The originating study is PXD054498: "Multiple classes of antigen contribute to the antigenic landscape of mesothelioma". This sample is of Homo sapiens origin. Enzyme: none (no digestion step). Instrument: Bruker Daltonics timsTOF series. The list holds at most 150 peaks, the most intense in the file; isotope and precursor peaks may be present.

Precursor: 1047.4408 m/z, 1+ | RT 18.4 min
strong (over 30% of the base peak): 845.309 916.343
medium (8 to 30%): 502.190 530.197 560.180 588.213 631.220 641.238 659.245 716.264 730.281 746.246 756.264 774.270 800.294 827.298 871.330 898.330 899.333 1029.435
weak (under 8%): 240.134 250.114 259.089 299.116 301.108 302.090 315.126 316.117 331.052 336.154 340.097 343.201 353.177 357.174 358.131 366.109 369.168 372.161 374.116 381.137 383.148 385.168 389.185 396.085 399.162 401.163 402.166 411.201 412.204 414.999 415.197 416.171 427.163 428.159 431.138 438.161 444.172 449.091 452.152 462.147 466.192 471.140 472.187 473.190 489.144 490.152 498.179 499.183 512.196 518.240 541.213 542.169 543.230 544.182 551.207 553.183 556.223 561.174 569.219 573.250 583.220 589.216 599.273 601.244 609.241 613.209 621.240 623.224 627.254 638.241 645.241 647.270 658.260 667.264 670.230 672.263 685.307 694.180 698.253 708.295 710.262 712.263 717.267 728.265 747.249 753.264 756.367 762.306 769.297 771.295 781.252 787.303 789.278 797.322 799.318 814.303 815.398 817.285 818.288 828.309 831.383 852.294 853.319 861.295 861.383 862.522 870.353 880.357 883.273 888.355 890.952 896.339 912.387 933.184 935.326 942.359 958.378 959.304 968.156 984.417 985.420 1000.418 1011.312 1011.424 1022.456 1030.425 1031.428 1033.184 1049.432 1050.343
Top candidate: GEVDEEDAAL [99%]
Chemical formula: C42H66N10O21 | Matched intensity: 45% | Backbone bonds with an ion: 7 of 9 | Protein's organism: Homo sapiens | Stretches of unproven order: G1-V3
Interpreted peaks:
916.343  b9
845.309  b8
659.245  b6
774.270  b7
827.298  b8-18
898.330  b9-18
756.264  b7-18
1029.435  precursor-18
641.238  b6-18
899.333  b9-18 isotope
888.355  a9
512.196  b5-18
518.240  y5
762.306  y7
489.144  int(DEED)
1030.425  precursor-18 isotope
374.116  int(DEE)
1031.428  precursor-18 2nd isotope
828.309  b8-18 isotope
401.163  b4
473.190  int(EVDE)
490.152  int(DEED) isotope
259.089  int(EE)